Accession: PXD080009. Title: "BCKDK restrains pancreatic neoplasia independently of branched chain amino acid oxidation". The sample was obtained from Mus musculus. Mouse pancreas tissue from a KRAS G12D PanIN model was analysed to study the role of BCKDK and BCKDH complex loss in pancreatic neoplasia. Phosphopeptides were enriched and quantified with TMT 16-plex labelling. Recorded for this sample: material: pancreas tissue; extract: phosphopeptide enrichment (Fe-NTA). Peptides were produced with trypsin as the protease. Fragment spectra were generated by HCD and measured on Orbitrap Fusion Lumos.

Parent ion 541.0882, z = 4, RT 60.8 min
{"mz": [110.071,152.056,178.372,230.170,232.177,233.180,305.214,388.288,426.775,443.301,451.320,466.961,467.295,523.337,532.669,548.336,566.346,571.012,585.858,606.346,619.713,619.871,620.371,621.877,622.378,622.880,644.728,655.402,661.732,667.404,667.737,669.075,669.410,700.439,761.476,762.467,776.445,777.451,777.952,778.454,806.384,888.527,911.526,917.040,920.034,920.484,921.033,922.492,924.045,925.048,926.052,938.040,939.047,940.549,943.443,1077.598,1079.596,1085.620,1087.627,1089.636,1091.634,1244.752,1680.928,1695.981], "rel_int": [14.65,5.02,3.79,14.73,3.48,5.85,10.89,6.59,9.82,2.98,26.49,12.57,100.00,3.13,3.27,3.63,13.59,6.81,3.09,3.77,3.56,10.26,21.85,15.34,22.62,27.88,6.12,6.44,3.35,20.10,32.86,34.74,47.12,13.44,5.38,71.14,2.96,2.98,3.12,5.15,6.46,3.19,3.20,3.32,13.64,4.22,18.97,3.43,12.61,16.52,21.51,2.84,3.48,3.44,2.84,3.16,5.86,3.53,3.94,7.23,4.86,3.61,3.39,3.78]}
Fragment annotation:
| m/z | ion |
|---|---|
| 451.320 | y1 |
| 566.346 | y2 |
| 762.467 | y4 |
| 655.402 | y6++ |
| 426.775 | b2++ |
| 700.439 | b4++ |
| 467.295 | b4+++ |
| 532.669 | b6+++ |
| 571.012 | b7+++ |
| 548.336 | y2-H2O |
| 305.214 | whole tag |
Likeliest peptide: (tmtpro)-K(tmtpro)DK(tmtpro)DPVN(deam)K(tmtpro) [0.95]
PTMs: a TMTpro tag on the N-terminus, a TMTpro tag on K1, a TMTpro tag on K3, deamidation on N7 and a TMTpro tag on K8 | Mass error: -1.1 ppm | Matched intensity: 35% | Cleavages seen: 4 of 7 | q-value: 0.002 | Species: Mus musculus | Measured neutral mass: 2160.324 Da